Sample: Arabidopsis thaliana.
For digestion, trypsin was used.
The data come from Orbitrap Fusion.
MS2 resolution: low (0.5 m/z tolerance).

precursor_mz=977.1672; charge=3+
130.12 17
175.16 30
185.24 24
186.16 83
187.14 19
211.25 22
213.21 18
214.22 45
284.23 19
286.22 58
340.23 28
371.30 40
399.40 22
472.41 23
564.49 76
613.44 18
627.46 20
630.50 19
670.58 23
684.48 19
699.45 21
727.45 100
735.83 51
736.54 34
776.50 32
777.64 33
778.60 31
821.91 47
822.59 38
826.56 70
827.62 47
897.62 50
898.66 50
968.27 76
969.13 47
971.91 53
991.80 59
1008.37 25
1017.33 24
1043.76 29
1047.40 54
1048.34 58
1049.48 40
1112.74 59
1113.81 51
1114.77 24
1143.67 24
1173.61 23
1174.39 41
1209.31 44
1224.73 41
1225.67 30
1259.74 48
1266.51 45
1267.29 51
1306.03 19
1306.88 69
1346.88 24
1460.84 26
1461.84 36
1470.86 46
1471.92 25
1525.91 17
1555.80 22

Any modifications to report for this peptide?
No, none.

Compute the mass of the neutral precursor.
Evaluating 3 × (m/z − 1.00728) gives 2928.480 Da.

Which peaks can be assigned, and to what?
y2 +HK at 284.23, y3 +S at 371.30, y3++ at 186.16, y6 +AEV at 670.58, y7 +G at 727.45, y8 +V at 826.56, y9 +A at 897.62, y11 +NT at 1112.74, y12 +F at 1259.74, y12++ at 630.50, y14++ +PL at 735.83, y17++ +IVN at 898.66, y19+++ +YH at 699.45, y21++ +SY at 1173.61, y22++ +A at 1209.31, y23++ +N at 1266.51, b3 +GDL at 286.22, b4 +L at 399.40, b12 at 1346.88, b13 +N at 1460.84, b18++ at 1017.33, y1-NH3 at 130.12, b18-H2O++ at 1008.37, b19-H2O++ at 1043.76, y8 isotope at 827.62, y11 isotope at 1113.81

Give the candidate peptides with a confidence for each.
GDLLNASYYHIVNPLFNTAVGAEVSHK 0.99

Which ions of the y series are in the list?
y2, y3, y6, y7, y8, y9, y11, y12, y14, y17, y19, y21, y22 and y23.

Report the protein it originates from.
Mitochondrial outer membrane protein porin 1 (VDAC1, Q9SRH5), residues 179 to 205; number of other genes with the same peptide: 1.

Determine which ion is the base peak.
m/z 727.45 is assigned as y7, that is, the last 7 residues (GAEVSHK), charge 1+.

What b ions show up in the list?
b3, b4, b12, b13 and b18.